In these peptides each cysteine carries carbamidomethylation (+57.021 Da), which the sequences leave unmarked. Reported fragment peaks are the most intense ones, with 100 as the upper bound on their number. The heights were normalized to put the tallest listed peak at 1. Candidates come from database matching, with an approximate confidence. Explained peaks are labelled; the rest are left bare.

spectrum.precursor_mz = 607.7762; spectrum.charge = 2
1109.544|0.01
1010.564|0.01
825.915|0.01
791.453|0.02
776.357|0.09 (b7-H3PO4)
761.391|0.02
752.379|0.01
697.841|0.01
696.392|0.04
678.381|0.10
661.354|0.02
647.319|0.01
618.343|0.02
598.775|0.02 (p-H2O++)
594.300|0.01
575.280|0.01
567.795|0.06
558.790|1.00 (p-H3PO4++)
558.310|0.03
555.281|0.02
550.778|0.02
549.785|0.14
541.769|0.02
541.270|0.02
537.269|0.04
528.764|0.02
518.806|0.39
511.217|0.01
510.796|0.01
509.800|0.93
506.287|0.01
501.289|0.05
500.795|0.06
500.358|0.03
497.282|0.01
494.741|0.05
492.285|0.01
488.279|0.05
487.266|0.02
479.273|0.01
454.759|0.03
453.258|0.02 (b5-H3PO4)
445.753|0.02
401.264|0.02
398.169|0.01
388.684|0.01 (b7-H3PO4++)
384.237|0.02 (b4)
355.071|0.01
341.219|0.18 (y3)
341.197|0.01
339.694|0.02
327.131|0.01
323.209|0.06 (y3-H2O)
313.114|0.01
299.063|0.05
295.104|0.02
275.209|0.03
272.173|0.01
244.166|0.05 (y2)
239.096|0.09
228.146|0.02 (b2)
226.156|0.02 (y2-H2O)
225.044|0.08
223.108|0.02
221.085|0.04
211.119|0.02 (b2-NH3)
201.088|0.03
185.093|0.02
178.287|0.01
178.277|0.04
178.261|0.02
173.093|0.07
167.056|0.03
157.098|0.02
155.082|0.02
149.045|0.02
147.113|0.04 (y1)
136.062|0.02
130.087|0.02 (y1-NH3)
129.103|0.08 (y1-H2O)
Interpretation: ARGVS(ph)RS(ph)PPK
Reliability: high
PTMs: phosphorylation on S5 and phosphorylation on S7; Molecular formula: C44H81N17O19P2; Intensity explained: 35%; Observed mass: 1213.538 Da; Stretches of unproven order: A1-R2, G3-V4, S5-S7

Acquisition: Species in the dataset: Saccharomyces cerevisiae and Homo sapiens. Recorded for this sample: extract: phosphopeptides (Fe(III)-IMAC enrichment). These spectra were measured on Orbitrap Fusion Lumos.